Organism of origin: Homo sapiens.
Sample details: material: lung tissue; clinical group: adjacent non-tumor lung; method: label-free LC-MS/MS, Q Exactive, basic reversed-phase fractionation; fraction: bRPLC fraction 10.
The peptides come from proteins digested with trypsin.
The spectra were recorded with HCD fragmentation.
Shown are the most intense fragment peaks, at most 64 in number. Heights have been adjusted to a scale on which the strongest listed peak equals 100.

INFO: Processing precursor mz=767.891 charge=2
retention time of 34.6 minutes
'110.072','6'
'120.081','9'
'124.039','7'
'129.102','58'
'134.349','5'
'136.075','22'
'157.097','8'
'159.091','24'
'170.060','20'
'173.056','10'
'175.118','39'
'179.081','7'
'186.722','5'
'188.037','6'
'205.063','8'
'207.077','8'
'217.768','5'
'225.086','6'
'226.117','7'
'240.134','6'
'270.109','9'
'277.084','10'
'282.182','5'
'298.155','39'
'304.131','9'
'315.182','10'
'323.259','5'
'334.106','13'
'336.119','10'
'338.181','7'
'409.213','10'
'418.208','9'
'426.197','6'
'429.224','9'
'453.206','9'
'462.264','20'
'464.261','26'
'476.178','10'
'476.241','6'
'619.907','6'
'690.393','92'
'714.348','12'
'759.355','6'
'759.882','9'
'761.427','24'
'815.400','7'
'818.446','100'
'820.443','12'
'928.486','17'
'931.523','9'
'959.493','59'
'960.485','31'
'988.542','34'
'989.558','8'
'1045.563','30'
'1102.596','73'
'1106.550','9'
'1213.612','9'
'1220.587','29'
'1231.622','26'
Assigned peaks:
175.118: y1
338.181: y2
409.213: y3
690.393: y6
761.427: y7
818.446: y8
931.523: y9
988.542: y10
1045.563: y11
1102.596: y12
1231.622: y13
157.097: b2
304.131: b3
1213.612: y13-H2O
240.134: b3-CH4SO
426.197: b5-CH4SO
129.102: a2
205.063: internal GM(ox)
226.117: internal GAP
277.084: internal M(ox)E
282.182: internal APL
334.106: internal GM(ox)E
136.075: immonium Y
Match: VGM(ox)EGGGLGAPLAAYR (99%)
Elemental formula: C66H107N19O21S
Source protein: Homeobox protein Nkx-2.1 (NKX2-1, P43699)
Protein positions: 27-42
Species: Homo sapiens
Observed mass: 1533.767 Da